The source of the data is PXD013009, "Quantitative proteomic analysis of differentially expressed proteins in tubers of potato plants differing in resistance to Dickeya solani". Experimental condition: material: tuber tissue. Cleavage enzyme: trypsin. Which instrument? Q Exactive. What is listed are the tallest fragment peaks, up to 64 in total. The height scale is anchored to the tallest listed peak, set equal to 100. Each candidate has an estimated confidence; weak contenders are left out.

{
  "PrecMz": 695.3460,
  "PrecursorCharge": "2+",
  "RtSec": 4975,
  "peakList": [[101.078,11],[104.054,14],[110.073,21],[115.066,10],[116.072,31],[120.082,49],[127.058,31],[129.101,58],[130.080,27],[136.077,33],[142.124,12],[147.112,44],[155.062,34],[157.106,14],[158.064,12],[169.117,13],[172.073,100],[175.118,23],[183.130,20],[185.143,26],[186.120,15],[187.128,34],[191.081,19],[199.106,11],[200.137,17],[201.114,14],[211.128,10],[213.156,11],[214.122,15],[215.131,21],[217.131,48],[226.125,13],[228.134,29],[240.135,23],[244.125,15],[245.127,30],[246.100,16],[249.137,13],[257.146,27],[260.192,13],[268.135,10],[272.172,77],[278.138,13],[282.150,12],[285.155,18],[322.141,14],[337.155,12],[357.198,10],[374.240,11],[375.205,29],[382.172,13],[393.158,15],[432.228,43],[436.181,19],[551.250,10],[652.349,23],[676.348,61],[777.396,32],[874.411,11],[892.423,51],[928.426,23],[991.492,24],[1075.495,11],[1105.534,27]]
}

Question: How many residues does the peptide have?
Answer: 13 residues long.

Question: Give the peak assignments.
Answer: 104.05 is imm(M), 120.08 is imm(F), 129.10 is y1-H2O, 147.11 is y1, 172.07 is b2, 285.16 is b3, 357.20 is y3-H2O, 375.21 is y3, 382.17 is b4-NH3, 432.23 is y4, 676.35 is y6, 777.40 is y7, 874.41 is y8-H2O, 892.42 is y8, 991.49 is y9, 1105.53 is y10

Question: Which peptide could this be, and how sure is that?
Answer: GNINVDTPFGPMK
Assignment confidence: near certain